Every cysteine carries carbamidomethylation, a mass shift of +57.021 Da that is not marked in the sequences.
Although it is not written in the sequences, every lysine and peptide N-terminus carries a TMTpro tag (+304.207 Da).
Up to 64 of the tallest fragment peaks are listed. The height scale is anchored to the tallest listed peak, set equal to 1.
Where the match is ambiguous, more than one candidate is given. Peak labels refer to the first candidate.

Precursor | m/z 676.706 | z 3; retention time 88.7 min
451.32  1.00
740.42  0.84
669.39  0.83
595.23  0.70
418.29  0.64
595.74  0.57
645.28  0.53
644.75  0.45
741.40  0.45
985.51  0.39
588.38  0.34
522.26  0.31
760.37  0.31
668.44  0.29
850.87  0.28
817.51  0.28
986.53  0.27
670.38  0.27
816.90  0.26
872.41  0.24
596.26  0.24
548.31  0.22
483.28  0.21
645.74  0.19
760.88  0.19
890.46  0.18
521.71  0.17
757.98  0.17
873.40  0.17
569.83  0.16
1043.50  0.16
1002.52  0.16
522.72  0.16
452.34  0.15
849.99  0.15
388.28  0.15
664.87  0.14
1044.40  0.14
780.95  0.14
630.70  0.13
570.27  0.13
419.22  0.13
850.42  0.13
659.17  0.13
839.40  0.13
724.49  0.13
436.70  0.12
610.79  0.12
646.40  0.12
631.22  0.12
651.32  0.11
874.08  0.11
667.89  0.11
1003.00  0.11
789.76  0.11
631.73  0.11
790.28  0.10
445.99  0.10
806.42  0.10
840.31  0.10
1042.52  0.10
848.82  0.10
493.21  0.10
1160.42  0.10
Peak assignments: 418.29 = b1 | 419.22 = b1 iso1 | 436.70 = b6^2+ | 451.32 = y1 | 452.34 = y1 iso1 | 493.21 = b7^2+ | 522.26 = y6^2+ or b8^2+ | 595.23 = b9^2+ | 645.28 = b10^2+ | 651.32 = y2-H2O | 669.39 = y2 | 670.38 = y2 iso1 | 740.42 = y3 | 741.40 = y3 iso1 | 839.40 = y4 | 872.41 = b6 | 873.40 = b6 iso1 | 985.51 = b7 | 986.53 = y5 | 1042.52 = b8 | 1043.50 = y6
Best candidate: LPGGNEIGM(+15.99)VAW(+31.99)K
Assignment confidence: 0.90
Modified residues: oxidation on M9 and dioxidation on W12
Chemical formula: C78[13C]14H148N18[15N]4O26S
Theoretical neutral mass: 2027.1007 Da
Matched intensity: 50%
Bonds covered: 8 of 12
Protein: Acetyl-CoA carboxylase 1 (ACACA, Q13085)
Taxon: Homo sapiens
Neutral mass: 2027.096 Da
Residues whose order the peaks leave open: P2-E6

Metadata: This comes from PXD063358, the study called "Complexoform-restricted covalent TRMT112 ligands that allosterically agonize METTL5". Sample from Homo sapiens. Recorded for this sample: strain: Ramos; material: cells; extract: streptavidin enrichment of probe-labelled proteins (protein-directed ABPP); method: TMT multiplex, MS3, Orbitrap; multiplexed conditions: DMSO or competitors FWG-1A, FWG-1B, FWG-2A, FWG-2B (50 µM, 3 h) followed by alkyne probes FWG-3A, FWG-3B, FWG-4A, FWG-4B (10 µM, 1 h); fraction: 09. Proteolysis was carried out with trypsin. Fragmentation was done with CID. MS2 resolution: low (0.5 m/z tolerance).